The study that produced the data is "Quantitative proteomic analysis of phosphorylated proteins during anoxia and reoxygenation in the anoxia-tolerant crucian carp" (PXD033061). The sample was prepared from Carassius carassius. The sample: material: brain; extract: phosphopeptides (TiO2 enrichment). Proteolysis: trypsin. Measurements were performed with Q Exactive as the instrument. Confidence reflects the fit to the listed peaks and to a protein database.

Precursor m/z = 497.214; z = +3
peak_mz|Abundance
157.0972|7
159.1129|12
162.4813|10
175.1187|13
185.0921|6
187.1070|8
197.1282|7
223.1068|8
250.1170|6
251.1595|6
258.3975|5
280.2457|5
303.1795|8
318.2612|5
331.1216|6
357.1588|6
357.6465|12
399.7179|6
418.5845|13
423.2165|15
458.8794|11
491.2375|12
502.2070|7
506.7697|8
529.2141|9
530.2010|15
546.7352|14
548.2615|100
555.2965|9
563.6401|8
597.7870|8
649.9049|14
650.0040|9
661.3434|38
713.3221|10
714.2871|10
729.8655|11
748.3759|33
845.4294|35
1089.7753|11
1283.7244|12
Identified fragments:
int(PS-CO): 157.10
y1: 175.12
int(PS): 185.09
y2: 303.18
y8^2: 423.22
y4: 491.24
y5: 548.26
y11^2: 597.79
y6: 661.34
y7: 748.38
y8: 845.43
Peptide call: QS(+79.97)PDHPSLGGMQR
Match confidence: high, 99%
Alternative assignments: nothing close
Chemical formula: C57H93N20O23PS; Intensity explained: 50%; Bond coverage: 8 of 12; Source protein: Microtubule-associated protein 1B-like (LOC113049537, A0A6P6K7B5); Residues: 1483-1495; Observed mass: 1488.620 Da; Residues the ladder does not order: Q1-S2, P3-H5, G10-M11